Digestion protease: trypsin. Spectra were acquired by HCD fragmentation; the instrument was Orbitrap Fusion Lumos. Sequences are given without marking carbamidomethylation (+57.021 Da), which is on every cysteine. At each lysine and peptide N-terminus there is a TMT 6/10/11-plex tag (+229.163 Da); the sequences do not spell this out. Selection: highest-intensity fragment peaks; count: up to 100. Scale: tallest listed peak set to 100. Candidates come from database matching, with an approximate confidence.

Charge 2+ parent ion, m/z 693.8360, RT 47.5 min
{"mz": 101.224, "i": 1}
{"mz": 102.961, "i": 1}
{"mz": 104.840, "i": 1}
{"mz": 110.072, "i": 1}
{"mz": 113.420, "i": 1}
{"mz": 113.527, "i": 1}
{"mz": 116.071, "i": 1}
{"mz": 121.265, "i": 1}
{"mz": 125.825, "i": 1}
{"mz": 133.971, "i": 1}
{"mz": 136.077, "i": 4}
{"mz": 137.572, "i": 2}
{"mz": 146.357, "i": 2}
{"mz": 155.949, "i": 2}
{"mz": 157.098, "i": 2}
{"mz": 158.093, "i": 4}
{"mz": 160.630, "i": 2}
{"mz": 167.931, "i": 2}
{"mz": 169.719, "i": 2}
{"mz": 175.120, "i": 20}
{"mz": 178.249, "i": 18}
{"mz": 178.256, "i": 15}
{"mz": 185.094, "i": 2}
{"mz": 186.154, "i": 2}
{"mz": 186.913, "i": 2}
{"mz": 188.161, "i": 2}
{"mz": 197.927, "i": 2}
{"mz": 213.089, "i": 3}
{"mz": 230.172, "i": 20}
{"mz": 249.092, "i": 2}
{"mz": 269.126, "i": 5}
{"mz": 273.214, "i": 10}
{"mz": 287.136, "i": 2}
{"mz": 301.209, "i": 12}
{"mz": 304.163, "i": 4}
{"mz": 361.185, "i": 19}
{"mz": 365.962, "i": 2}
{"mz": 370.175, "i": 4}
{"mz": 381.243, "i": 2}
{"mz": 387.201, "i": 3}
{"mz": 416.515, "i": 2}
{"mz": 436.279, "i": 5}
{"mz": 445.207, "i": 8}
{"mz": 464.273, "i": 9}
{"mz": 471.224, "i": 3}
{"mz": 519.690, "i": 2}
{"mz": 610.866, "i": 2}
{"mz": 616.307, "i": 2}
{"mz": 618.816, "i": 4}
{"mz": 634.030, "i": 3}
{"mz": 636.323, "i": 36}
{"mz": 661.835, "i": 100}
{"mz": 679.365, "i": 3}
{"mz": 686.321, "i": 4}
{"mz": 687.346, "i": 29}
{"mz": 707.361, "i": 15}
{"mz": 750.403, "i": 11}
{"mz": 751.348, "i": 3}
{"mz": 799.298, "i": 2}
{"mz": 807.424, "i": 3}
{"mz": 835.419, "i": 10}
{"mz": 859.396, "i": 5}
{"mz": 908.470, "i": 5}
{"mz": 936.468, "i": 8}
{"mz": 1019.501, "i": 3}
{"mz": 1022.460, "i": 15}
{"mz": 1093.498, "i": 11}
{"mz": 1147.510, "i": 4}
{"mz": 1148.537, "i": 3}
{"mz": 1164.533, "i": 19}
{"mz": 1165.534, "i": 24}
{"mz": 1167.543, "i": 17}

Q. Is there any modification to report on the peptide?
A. Yes, specifically oxidation on M8.

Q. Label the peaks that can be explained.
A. 136.077 [imm Y] | 158.093 [y1-NH3+] | 175.120 [y1+] | 230.172 [whole tag] | 273.214 [a1+] | 287.136 [y2-NH3+] | 301.209 [b1+] | 304.163 [y2+] | 387.201 [y3-CH4SO+] | 436.279 [a2+] | 464.273 [b2+] | 616.307 [y5-CH4SO+] | 636.323 [b4+] | 661.835 [prec-CH4SO++] | 679.365 [a5+] | 687.346 [y6-CH4SO+] | 707.361 [b5+] | 751.348 [y6+] | 807.424 [a6+] | 835.419 [b6+] | 859.396 [y8-CH4SO+] | 908.470 [a7+] | 936.468 [b7+] | 1019.501 [b8-CH4SO+] | 1022.460 [y9-CH4SO+]

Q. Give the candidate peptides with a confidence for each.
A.
- AYGDAQTM(+15.99)ER, near certain, 99%

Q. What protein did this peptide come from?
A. Stage 0 sporulation protein A homolog (Dhaf_4841, B8FZ84), residues 81 to 90.